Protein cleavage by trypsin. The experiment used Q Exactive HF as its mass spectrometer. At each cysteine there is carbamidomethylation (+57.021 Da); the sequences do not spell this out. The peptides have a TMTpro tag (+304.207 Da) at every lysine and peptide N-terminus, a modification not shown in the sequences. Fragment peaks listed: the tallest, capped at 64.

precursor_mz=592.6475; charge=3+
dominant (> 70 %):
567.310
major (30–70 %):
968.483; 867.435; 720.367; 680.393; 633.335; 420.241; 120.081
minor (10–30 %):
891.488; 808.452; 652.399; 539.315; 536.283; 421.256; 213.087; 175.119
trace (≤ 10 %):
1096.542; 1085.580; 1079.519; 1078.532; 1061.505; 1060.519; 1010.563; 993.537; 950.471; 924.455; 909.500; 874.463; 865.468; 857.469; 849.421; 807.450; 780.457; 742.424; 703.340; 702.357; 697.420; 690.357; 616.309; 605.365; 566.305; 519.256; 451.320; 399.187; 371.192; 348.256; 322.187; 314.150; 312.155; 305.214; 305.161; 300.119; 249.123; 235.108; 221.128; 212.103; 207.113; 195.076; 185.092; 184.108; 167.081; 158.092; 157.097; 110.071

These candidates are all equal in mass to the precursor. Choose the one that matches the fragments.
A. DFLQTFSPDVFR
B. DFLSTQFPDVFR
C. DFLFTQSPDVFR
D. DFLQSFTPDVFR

A, which is DFLQTFSPDVFR. Matched fragment ions of the b and y series: 14 for A, 9 for B, 10 for C and 11 for D.

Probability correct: 99%
What each peak is:
mz,ion
175.119,y1
322.187,y2
421.256,y3
536.283,y4
633.335,y5
720.367,y6
867.435,y7
968.483,y8
1096.542,y9
420.241,b1
567.310,b2
680.393,b3
808.452,b4
909.500,b5
158.092,y1-NH3
305.161,y2-NH3
519.256,y4-NH3
616.309,y5-NH3
702.357,y6-H2O
703.340,y6-NH3
849.421,y7-H2O
950.471,y8-H2O
1078.532,y9-H2O
1079.519,y9-NH3
891.488,b5-H2O
539.315,a2
652.399,a3
780.457,a4
157.097,internal SP-CO
167.081,internal SP-H2O
185.092,internal SP
207.113,internal FS-CO
213.087,internal PD
221.128,internal TF-CO
235.108,internal FS
249.123,internal TF
300.119,internal SPD
312.155,internal PDV
399.187,internal SPDV
120.081,imm F
305.214,intact tag